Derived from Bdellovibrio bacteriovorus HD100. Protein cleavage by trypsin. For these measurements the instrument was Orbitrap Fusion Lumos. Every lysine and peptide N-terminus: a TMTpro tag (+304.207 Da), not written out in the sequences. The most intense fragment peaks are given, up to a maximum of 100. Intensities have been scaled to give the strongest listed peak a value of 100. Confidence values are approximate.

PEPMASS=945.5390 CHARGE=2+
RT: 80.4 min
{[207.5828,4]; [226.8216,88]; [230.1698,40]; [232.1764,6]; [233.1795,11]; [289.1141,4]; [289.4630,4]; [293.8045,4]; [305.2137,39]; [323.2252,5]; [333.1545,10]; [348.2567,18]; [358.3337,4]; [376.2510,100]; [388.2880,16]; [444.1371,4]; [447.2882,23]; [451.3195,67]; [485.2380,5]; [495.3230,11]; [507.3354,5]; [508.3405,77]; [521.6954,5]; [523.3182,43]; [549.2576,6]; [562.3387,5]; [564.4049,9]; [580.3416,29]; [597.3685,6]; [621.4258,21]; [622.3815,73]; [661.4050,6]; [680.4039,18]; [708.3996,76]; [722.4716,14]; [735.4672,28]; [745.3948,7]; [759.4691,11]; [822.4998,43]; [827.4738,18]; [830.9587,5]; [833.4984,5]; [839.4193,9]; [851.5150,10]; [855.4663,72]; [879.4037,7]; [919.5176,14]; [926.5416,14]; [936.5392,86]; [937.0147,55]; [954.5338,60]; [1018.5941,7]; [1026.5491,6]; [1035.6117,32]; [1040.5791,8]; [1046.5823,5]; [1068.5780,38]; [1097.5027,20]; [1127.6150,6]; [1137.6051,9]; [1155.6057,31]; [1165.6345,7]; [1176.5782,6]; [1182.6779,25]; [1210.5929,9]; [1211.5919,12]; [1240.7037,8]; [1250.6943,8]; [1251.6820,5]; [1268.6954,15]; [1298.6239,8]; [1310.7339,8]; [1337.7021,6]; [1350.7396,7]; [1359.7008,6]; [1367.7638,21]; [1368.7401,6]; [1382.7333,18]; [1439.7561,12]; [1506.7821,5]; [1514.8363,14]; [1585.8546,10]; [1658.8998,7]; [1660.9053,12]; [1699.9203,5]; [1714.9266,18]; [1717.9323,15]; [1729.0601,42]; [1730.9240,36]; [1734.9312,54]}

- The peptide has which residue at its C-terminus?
  Lysine (K)

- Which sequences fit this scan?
  1. AFGQFVNSLNGK (99%)

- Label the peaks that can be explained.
  305.2137 = tag ion, 333.1545 = internal FGQ, 348.2567 = a1, 376.2510 = b1, 451.3195 = y1, 495.3230 = a2, 508.3405 = y2, 523.3182 = b2, 580.3416 = b3, 622.3815 = y3, 680.4039 = a4, 708.3996 = b4, 735.4672 = y4, 822.4998 = y5, 827.4738 = a5, 855.4663 = b5, 919.5176 = y6-NH3, 926.5416 = a6, 936.5392 = y6, 954.5338 = b6, 1035.6117 = y7, 1040.5791 = a7, 1068.5780 = b7, 1127.6150 = a8, 1137.6051 = b8-H2O, 1155.6057 = b8, 1182.6779 = y8, 1240.7037 = a9, 1250.6943 = b9-H2O, 1268.6954 = b9, 1310.7339 = y9, 1350.7396 = y10-NH3, 1367.7638 = y10, 1382.7333 = b10, 1439.7561 = b11, 1514.8363 = y11

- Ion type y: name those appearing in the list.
  y1, y2, y3, y4, y5, y6, y7, y8, y9, y10 and y11.

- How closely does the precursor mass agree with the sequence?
  The error is -1.2 ppm, given a calculated m/z of 945.5401.